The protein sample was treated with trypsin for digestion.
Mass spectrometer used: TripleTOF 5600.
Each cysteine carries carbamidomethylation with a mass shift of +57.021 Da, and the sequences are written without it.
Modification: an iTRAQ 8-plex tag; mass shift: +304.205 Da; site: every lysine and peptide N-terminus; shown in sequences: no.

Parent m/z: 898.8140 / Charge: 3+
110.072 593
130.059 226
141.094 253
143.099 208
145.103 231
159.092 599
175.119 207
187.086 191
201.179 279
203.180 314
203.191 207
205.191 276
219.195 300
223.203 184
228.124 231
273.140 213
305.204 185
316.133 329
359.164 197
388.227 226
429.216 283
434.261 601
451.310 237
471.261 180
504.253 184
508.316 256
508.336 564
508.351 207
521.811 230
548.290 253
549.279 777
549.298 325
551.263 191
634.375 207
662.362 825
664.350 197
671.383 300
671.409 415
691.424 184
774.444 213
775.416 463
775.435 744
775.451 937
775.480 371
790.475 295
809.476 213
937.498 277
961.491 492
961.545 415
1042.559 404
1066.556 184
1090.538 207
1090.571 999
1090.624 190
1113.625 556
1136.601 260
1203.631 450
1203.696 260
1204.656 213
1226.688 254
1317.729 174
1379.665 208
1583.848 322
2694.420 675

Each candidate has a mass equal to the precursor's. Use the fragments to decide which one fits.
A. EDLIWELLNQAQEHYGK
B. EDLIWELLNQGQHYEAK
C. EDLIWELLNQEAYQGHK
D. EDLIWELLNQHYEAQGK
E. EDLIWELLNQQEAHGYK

EDLIWELLNQAQEHYGK, labeled A. Match counts for b and y ions: 11 for A, 8 for B, 8 for C, 9 for D and 9 for E.

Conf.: 0.99
Peak assignments: 110.072 is immonium H, 159.092 is immonium W, 429.216 is internal-IWE, 434.261 is b1, 451.310 is y1, 508.336 is y2, 549.279 is b2, 634.375 is a3, 662.362 is b3, 671.409 is y3, 775.451 is b4, 937.498 is y5, 961.545 is b5, 1090.571 is b6, 1136.601 is y7, 2694.420 is precursor